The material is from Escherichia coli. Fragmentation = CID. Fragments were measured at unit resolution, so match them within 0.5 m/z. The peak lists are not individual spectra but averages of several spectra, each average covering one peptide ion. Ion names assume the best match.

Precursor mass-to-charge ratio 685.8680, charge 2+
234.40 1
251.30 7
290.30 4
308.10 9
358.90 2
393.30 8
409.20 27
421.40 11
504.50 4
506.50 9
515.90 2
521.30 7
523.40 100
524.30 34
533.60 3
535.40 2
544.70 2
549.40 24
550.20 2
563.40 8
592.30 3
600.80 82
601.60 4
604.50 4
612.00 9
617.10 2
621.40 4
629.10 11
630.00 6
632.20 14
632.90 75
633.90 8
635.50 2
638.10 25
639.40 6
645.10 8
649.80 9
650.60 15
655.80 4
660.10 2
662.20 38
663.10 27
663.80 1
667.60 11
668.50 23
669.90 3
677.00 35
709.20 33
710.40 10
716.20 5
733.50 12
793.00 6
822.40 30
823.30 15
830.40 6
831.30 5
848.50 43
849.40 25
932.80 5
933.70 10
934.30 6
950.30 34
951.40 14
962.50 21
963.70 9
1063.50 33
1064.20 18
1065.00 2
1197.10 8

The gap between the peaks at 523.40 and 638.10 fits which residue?
The peaks are 114.70 apart, matching aspartate (D) with residue mass 115.03.

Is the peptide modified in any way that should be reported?
No, there is none to report.

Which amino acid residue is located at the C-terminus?
Arginine, symbol R.

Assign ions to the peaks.
290.30  b3-H2O
308.10  b3
393.30  a4
409.20  y3
421.40  b4
521.30  a5
523.40  y4
524.30  y4 isotope
549.40  b5
600.80  y10 2+
638.10  y5
662.20  b6
677.00  p-H2O 2+
709.20  y6
733.50  b7
822.40  y7
823.30  y7 isotope
830.40  b8-H2O
848.50  b8
849.40  b8 isotope
950.30  y8
951.40  y8 isotope
962.50  b9
1063.50  y9

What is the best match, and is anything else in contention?
IGHLQIADNPHR [99%]

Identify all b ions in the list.
b3, b4, b5, b6, b7, b8 and b9.

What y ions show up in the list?
y3, y4, y5, y6, y7, y8, y9 and y10.

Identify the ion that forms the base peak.
What appears at m/z 523.40 is y4, namely the last 4 residues (NPHR), charge 1+.

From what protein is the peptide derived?
Hydroxypyruvate isomerase (hyi, P30147), residues 200 to 211.